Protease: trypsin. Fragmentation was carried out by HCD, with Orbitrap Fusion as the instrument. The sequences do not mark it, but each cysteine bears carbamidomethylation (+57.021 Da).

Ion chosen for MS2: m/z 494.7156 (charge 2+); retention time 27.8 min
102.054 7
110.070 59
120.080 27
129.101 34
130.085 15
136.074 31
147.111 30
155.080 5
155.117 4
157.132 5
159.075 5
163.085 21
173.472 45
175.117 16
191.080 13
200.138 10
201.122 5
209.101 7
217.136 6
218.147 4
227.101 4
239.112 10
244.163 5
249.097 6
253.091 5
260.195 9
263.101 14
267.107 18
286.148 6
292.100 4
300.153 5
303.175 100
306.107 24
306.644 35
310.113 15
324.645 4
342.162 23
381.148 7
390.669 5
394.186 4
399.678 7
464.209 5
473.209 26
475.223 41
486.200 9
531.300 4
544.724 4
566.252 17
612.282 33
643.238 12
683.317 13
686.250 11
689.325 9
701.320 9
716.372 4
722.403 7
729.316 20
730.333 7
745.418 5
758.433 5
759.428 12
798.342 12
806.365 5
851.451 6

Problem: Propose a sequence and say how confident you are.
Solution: (+43.01)-FDAHGDQR (prob. 85%); alternatively another sequence or form (prob. 15%)

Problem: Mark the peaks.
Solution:
| m/z | ion |
|---|---|
| 303.175 | y2+ |
| 110.070 | Imm-H |
| 475.223 | y4+ |
| 306.644 | y5++ |
| 612.282 | y5+ |
| 120.080 | Imm-F |
| 306.107 | b2+ |
| 342.162 | y6++ |
| 163.085 | a1+ |
| 175.117 | y1+ |
| 310.113 | int. HGD |
| 191.080 | b1+ |
| 683.317 | y6+ |
| 798.342 | y7+ |
| 686.250 | b6+ |
| 486.200 | precursor-NH3++ |
| 381.148 | int. DAHG |
| 399.678 | y7++ |
| 209.101 | int. AH |
| 286.148 | y2-NH3+ |
| 390.669 | y7-H2O++ |